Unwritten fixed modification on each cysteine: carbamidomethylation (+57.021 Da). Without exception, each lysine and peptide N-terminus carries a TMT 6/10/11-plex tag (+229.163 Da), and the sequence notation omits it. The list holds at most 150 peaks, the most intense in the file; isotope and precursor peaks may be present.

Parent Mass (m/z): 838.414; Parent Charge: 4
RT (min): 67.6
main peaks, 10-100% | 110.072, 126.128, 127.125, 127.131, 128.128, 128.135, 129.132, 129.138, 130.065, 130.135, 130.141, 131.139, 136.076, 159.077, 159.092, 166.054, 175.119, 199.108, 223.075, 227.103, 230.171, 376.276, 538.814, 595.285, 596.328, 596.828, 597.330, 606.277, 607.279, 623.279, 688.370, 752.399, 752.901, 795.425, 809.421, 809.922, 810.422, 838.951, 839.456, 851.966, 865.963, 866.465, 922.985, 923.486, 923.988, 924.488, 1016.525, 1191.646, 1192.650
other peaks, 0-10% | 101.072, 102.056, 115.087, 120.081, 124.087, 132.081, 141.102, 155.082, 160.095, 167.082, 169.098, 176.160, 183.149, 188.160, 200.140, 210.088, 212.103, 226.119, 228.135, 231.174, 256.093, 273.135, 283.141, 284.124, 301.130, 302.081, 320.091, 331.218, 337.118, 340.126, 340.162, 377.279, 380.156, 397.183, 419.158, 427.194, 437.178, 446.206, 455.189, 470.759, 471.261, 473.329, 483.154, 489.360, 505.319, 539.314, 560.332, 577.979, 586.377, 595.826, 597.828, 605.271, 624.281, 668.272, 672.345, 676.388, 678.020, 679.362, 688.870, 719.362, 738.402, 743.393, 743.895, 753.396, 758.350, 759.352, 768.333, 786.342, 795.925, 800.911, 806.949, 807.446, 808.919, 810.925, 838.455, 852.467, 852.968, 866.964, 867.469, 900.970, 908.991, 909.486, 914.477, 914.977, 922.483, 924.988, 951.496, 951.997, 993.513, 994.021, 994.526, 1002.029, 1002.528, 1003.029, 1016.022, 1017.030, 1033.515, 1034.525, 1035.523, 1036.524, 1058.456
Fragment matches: immonium Q 101.072, immonium E 102.056, tag reporter 126.128, tag reporter 127.125, tag reporter 127.131, tag reporter 128.128, tag reporter 128.135, tag reporter 129.132, tag reporter 129.138, tag reporter 130.135, tag reporter 130.141, tag reporter 131.139, immonium Y 136.076, int. PA-CO 141.102, int. GP 155.082, y2-CH4SO 159.077, immonium W 159.092, immonium W M+1 160.095, y1 166.054, int. PA 169.098, int. PE-CO 199.108, int. NI-CO 200.140, int. GGP 212.103, y2 223.075, int. GPA 226.119, int. PE 227.103, int. NI 228.135, tag ion 230.171, tag ion M+1 231.174, int. NW-CO 273.135, int. GGPA 283.141, int. PEG 284.124, int. NW 301.130, y3-NH3 320.091, b1 331.218, y3 337.118, int. PSQN 427.194, int. PAYN 446.206, int. PEGGGG 455.189, y4-NH3 483.154, b5²⁺ 538.814, b5²⁺ M+1 539.314, int. DIK 586.377, b6²⁺ 596.328, b6²⁺ M+1 596.828, b6²⁺ M+2 597.330, b6²⁺ M+3 597.828, b3 606.277, b3 M+1 607.279, y6 668.272, b8-H2O²⁺ 679.362, b8²⁺ 688.370, b8²⁺ M+1 688.870, b4 719.362, b9-H2O²⁺ 743.393, b9-H2O²⁺ M+1 743.895, b9²⁺ 752.399, b9²⁺ M+1 752.901, b9²⁺ M+2 753.396, b10-NH3²⁺ 800.911, b10²⁺ 809.421, b10²⁺ M+1 809.922, b10²⁺ M+2 810.422, b10²⁺ M+3 810.925, b11²⁺ 865.963, b11²⁺ M+1 866.465, b11²⁺ M+2 866.964, b11²⁺ M+3 867.469, b12-NH3²⁺ 914.477, b12-NH3²⁺ M+1 914.977, b12²⁺ 922.985, b12²⁺ M+1 923.486, b12²⁺ M+2 923.988, b12²⁺ M+3 924.488, b13²⁺ 1016.022, b13²⁺ M+1 1016.525, b13²⁺ M+2 1017.030, y12-CH4SO 1058.456, b6 1191.646, b6 M+1 1192.650
Assignment: TCDIKDPSQNINWVVPEGGGGPAYNGM(+15.99), probability 0.99
PTMs: oxidation on M27
Molecular formula: C139[13C]8H226N36[15N]2O47S2
Theoretical neutral mass: 3349.6113 Da
Intensity explained: 74%
Order not fixed by the main ion series: C2-D3, P7-S8, V14-G21, P22-Y24

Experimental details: organism=Mus musculus. The sample: material: skeletal muscle. Digestion enzyme: trypsin. Acquisition instrument: Q Exactive HF.